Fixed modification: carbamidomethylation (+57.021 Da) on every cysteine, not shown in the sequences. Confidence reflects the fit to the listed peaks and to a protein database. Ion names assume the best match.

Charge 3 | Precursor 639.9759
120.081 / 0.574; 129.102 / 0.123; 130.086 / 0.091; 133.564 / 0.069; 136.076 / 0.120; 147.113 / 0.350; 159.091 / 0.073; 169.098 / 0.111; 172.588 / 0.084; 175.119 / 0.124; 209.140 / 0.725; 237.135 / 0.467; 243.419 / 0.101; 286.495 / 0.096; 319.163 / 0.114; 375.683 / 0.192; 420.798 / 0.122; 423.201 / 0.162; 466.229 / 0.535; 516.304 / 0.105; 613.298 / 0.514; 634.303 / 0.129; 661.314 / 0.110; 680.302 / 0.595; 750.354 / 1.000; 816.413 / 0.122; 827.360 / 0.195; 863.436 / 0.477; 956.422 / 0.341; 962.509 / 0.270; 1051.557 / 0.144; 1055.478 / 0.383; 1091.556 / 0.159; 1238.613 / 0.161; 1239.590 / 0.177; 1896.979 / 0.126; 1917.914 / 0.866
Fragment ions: 120.081 imm(F) | 129.102 y_1-H2O | 130.086 y_1-NH3 | 147.113 y_1 | 209.140 a_2 | 237.135 b_2 | 319.163 y_3 | 375.683 y_6^2 | 423.201 b_4 | 466.229 y_4 | 613.298 y_5 | 634.303 parent-NH3^3 | 680.302 b_6 | 750.354 y_6 | 827.360 b_7 | 863.436 y_7 | 956.422 b_8 | 962.509 y_8 | 1055.478 b_9 | 1091.556 y_9 | 1238.613 y_10 | 1917.914 parent
Possible sequences:
- HVADQEFEVIHFFGDK [99%]
Chemical formula: C89H124N22O26 | Calculated monoisotopic mass: 1916.9057 Da | Mass error: +0.1 ppm | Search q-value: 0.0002 | Neutral mass: 1916.906 Da | Order not fixed by the main ion series: H1-V2, A3-D4, Q5-E6, G14-D15

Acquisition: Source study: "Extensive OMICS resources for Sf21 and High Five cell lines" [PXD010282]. Organisms in this study: Spodoptera frugiperda and Trichoplusia ni. Sample conditions: strain: High Five; material: cells; extract: tryptic peptides, high pH reversed-phase prefractionated; method: MaxQuant Andromeda peak list, HCD FTMS. The enzyme used for digestion was trypsin. These are deconvoluted peaks, so an ion of higher charge, the precursor included, can appear at its 1+ m/z.